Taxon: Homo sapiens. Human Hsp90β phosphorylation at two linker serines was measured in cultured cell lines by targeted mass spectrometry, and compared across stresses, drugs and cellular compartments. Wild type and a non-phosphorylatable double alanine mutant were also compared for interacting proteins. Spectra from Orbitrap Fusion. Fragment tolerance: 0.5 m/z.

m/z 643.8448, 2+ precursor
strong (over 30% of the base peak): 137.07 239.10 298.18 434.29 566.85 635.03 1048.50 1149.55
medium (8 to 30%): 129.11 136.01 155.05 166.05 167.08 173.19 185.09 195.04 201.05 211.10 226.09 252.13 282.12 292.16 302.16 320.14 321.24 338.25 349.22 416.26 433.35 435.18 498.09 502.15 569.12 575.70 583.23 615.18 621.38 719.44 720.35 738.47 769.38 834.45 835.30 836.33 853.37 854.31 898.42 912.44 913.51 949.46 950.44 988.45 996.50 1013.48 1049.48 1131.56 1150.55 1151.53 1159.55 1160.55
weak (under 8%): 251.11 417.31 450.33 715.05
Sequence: HTVDDGLDIR[+10.0083]K[+8.0142]
Probability correct: 99%
PTMs: a heavy SILAC label on R10 and a heavy SILAC label on K11; Formula: C41[13C]12H89N11[15N]6O19; Source protein: Cullin-associated NEDD8-dissociated protein 1 (CAND1, Q86VP6); Species: Homo sapiens; Residues whose order the peaks leave open: G6-D8
Peak labels: {"137.07": "y1-H2O", "155.05": "y1", "211.10": "a2", "239.10": "b2", "320.14": "b3-H2O", "321.24": "y2", "338.25": "b3", "416.26": "y3-H2O", "434.29": "y3", "566.85": "b10²⁺", "635.03": "p-H2O²⁺", "719.44": "y6", "834.45": "y7", "853.37": "b8", "949.46": "y8", "1048.50": "y9", "1049.48": "y9+i", "1131.56": "y10-H2O", "1149.55": "y10", "1150.55": "y10+i"}